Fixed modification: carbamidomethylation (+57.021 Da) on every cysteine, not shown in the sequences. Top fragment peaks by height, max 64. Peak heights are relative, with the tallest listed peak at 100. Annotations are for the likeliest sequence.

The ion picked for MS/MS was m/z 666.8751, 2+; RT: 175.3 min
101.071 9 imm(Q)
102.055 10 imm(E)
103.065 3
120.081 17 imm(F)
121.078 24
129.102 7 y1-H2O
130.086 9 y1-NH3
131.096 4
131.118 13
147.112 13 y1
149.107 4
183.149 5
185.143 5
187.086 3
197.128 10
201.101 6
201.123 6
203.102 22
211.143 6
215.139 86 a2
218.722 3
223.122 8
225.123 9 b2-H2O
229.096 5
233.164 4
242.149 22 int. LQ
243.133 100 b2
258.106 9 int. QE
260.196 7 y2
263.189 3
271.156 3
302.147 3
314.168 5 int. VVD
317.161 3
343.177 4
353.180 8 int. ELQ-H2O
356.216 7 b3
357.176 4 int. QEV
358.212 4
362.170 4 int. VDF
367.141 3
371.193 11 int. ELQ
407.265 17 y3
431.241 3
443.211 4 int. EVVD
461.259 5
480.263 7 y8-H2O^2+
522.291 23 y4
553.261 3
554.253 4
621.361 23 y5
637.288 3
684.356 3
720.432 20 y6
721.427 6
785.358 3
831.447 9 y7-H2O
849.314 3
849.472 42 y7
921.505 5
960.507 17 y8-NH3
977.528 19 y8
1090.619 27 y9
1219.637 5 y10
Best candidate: LELQEVVDFLK - near certain, 99%
Mods: none
Molecular formula: C62H101N13O19
Precursor mass error: +1.5 ppm
Bond coverage: 10 of 10
Neutral mass: 1331.736 Da
Residues the ladder does not order: none

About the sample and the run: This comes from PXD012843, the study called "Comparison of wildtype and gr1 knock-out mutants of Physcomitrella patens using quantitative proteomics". Sample organism: Physcomitrium patens. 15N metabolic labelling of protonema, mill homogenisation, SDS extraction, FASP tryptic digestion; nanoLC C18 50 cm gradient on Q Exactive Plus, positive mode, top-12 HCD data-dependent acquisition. The sample: material: protonema; treatment: low light; mixed genotypes: wild type background (plastid roGFP2 sensor line) and gr1 knockout. The proteins were cleaved with trypsin. The method of fragmentation was HCD.